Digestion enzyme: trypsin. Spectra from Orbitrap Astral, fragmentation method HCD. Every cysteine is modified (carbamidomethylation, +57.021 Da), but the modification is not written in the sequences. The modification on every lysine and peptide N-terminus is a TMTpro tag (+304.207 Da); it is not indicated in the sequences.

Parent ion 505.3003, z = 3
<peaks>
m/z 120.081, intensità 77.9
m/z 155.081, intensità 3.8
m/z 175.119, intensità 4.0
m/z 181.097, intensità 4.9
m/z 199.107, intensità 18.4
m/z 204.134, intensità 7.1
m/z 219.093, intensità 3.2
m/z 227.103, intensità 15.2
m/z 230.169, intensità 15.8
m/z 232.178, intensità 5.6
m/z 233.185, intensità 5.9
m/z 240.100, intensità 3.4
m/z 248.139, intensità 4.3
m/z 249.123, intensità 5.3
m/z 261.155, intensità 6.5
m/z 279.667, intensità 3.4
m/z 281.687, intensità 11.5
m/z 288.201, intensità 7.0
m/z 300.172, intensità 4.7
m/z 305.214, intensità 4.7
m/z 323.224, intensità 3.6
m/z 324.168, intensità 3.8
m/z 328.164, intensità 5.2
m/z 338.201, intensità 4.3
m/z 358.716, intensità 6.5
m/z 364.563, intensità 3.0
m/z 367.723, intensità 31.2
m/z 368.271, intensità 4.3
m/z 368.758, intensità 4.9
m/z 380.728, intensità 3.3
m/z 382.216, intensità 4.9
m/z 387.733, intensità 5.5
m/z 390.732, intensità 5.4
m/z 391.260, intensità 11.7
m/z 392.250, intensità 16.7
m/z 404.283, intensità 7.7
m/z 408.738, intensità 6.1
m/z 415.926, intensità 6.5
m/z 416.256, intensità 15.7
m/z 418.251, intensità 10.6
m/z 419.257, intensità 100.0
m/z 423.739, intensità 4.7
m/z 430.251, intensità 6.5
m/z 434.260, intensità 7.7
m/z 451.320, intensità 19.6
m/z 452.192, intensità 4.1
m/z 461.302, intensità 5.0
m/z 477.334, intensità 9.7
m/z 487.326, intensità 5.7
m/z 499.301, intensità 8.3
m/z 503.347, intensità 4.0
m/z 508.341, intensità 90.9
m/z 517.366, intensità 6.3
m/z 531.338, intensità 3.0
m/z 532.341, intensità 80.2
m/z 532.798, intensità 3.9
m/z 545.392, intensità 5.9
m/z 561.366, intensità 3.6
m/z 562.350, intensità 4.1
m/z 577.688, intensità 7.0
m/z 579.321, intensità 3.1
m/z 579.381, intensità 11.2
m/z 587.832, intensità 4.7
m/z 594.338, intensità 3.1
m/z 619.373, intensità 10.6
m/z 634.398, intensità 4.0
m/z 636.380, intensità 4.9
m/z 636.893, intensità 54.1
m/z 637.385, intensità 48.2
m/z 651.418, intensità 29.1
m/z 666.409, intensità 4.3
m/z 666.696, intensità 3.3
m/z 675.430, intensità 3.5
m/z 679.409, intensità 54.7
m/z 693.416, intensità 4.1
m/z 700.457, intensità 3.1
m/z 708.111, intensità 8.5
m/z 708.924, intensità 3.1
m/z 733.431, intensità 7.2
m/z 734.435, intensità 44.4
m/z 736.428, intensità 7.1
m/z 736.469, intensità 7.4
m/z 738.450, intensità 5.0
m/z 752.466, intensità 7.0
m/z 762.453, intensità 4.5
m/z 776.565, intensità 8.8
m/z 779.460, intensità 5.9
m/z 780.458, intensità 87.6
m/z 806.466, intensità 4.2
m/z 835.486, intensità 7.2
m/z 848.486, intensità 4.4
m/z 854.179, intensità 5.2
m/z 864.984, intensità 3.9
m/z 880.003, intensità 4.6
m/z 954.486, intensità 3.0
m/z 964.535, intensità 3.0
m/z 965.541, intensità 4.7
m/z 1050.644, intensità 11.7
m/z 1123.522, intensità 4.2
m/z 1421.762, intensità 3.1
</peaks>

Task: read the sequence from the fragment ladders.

From precursor m/z 505.3003 and charge 3+, the neutral mass comes to 1512.879 Da.

The y-ion series, read from the C-terminus, with a start of 19.018 (water plus a proton):
y1 451.320: +432.302 = K(+304.21)
y2 508.341: +57.021 = G
y3 637.385: +129.044 = E
y4 734.435: +97.050 = P
y5 835.486: +101.051 = T
Remainder from the last y ion to MH+: 678.40 = a gap (residues unknown)

b ions: N-terminus first, starting mass one proton (1.007):
b1 419.257: +418.250 = N with the terminal +304.21
b2 532.341: +113.084 = L/I
b3 679.409: +147.068 = F
b4 780.458: +101.049 = T

The spectrum is assigned to NIFTPEGK, calculated mass 1512.880 Da. Note that the steps do not separate L from I.

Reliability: 99%
Peaks accounted for:
120.081,immonium F
181.097,TP-H2O internal
199.107,TP internal
227.103,PE internal
249.123,FT internal
305.214,tag ion
358.716,y4-H2O^2
367.723,y4^2
391.260,a1
419.257,b1
451.320,y1
499.301,parent-H2O^3
508.341,y2
532.341,b2
619.373,y3-H2O
637.385,y3
651.418,a3
679.409,b3
734.435,y4
752.466,a4
762.453,b4-H2O
780.458,b4
835.486,y5
964.535,y6-H2O